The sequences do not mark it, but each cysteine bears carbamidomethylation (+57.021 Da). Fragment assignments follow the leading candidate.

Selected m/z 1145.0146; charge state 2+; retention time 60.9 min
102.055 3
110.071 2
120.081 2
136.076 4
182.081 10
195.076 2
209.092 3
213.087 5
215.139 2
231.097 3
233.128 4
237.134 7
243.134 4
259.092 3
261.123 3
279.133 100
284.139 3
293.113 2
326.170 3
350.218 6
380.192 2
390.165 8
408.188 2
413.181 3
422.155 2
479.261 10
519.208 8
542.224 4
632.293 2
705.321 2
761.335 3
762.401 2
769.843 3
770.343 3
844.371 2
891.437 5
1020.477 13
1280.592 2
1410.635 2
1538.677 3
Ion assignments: y1 (182.081) | y2 (279.133) | b2 (237.134) | b3 (350.218) | b4 (479.261) | b7 (891.437) | b8 (1020.477) | b10 (1280.592) | b11++ (705.321) | b12 (1538.677) | b12++ (769.843) | y2-H2O (261.123) | y3-H2O (390.165) | int ET-H2O (213.087) | int IE-CO (215.139) | int ET (231.097) | int IE (243.134) | int EE (259.092) | int PW (284.139) | int YE (293.113) | int HIE (380.192) | int EPW (413.181) | int YEE (422.155) | int EEPY (519.208) | int EPWE (542.224) | int PYEEL (632.293) | int PYEELE (761.335) | E immonium (102.055) | H immonium (110.071) | Y immonium (136.076) | b12++ 13C (770.343)
Best candidate: VHIEPWEEPYEELETEPY
Confidence: very high
Modifications: none
Elemental formula: C106H145N21O36
Error: -0.6 ppm
Cleavages seen: 10 of 17
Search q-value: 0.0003
From protein: Titin (Ttn, A2ASS6)
Protein positions: 9955-9972
Protein's organism: Mus musculus
Specificity: one end was not made by the enzyme

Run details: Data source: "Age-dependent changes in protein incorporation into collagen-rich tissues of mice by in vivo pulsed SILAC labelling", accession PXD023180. The biological source of the sample is Mus musculus. Recorded for this sample: treatment: pulsed SILAC heavy lysine diet. The sample was digested using trypsin. For these spectra the fragmentation method was HCD.